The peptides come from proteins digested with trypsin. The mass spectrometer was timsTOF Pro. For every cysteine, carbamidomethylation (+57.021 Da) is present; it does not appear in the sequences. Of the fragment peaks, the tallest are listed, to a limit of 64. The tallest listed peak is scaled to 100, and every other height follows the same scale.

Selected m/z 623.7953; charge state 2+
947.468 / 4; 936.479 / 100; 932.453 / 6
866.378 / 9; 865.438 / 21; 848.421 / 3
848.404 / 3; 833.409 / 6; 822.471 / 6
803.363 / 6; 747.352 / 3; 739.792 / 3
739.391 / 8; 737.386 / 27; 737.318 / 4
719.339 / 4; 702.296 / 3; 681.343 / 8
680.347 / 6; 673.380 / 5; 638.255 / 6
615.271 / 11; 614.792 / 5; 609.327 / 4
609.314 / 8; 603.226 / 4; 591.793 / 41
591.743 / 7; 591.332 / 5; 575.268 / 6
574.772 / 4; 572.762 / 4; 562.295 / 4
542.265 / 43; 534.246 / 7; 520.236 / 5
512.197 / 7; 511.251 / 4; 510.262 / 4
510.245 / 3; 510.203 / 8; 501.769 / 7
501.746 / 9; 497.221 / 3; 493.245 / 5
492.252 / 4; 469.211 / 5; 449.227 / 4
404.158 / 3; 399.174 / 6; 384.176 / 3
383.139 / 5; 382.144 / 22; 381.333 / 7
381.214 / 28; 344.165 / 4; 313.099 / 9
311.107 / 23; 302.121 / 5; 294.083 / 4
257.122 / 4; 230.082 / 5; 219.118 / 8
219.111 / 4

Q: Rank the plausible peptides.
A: {"YM[+15.9949]AQGAVEYAK": "high"}

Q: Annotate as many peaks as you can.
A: 381.214 is y3, 510.262 is y4, 609.327 is y5, 737.386 is y7, 865.438 is y8, 936.479 is y9, 542.265 is y10²⁺, 311.107 is b2, 382.144 is b3, 510.203 is b4, 638.255 is b6, 737.318 is b7, 866.378 is b8, 492.252 is y4-H2O, 848.421 is y8-NH3, 591.793 is precursor-CH4SO²⁺, 614.792 is precursor-H2O²⁺, 615.271 is precursor-NH3²⁺, 404.158 is int. M[+15.9949]AQG

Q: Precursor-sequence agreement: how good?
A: theoretical_mz=623.7923; error=+4.9 ppm.